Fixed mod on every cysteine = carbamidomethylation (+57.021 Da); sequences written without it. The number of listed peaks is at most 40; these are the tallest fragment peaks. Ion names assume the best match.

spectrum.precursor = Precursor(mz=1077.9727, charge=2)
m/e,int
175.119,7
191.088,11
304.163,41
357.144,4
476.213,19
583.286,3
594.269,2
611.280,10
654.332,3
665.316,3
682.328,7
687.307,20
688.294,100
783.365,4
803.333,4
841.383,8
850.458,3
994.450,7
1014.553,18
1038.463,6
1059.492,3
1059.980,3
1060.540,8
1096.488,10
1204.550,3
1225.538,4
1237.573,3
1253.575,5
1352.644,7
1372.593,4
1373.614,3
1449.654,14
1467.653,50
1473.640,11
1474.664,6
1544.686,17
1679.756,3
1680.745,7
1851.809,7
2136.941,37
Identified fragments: 175.119 y1 | 304.163 y2 | 357.144 b4-H2O | 476.213 y4 | 583.286 a6 | 611.280 b6 | 654.332 a7 | 682.328 b7 | 688.294 y6 | 783.365 b8 | 803.333 y7 | 841.383 y15^2 | 1059.492 b10 | 1096.488 y10 | 1225.538 y11 | 1253.575 b12 | 1352.644 b13 | 1372.593 y12 | 1449.654 b14-H2O | 1467.653 b14 | 1473.640 y13 | 1544.686 y14 | 1679.756 b16 | 1851.809 b18
Candidate: ETSGVHATFEGHVDPN[Deamidated]GDER (prob. 0.98)
Modifications: deamidation on N16
Precursor mass error: +2.7 ppm
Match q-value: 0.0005
Protein match: Uncharacterized protein (SRIMR7_42235, A0ABY3ZF05)
Residues: 10-29
Precursor neutral mass: 2153.931 Da

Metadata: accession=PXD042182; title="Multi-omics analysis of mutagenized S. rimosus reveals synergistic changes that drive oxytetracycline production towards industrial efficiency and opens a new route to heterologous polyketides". Sampled organism(s): Streptomyces rimosus subsp. rimosus. Recorded for this sample: material: cells. Digestion was done with trypsin. MS instrument: Q Exactive HF. Charge deconvolution was applied to those fragments whose charge was readable.